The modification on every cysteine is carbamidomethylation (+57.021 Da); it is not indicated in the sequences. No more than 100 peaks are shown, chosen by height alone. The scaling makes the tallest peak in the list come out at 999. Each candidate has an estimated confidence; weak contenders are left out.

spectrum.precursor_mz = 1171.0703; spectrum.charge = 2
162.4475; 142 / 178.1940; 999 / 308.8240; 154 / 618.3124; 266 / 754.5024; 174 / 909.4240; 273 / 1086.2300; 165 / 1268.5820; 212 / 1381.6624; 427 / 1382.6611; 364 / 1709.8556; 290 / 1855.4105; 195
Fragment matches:
m/z 618.31: y6
m/z 909.42: y8
m/z 1268.58: y11
m/z 1381.66: y12
m/z 1382.66: y12 M+1
m/z 1709.86: y15
Putative peptide: SGTTWVSQILDMIYQGGDLEK
Probability correct: 90%
Modified residues: none
Formula: C103H161N25O35S
Theoretical neutral mass: 2340.1308 Da
Mass error: -2.0 ppm
Share of listed intensity explained: 50%
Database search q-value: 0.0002
Observed mass: 2340.126 Da
Order not shown by the fragments: S1-V6, S7-I9, D11-I13, Y14-Q15, G16-K21

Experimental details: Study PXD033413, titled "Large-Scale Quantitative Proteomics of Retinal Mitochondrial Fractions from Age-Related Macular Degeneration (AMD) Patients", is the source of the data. organism=Homo sapiens. Experimental condition: material: retinal pigment epithelium, organelle-enriched fraction; clinical group: no AMD (Minnesota Grading System stage 1). The protease used was trypsin. The mass spectrometer used for acquisition was Orbitrap Fusion Lumos.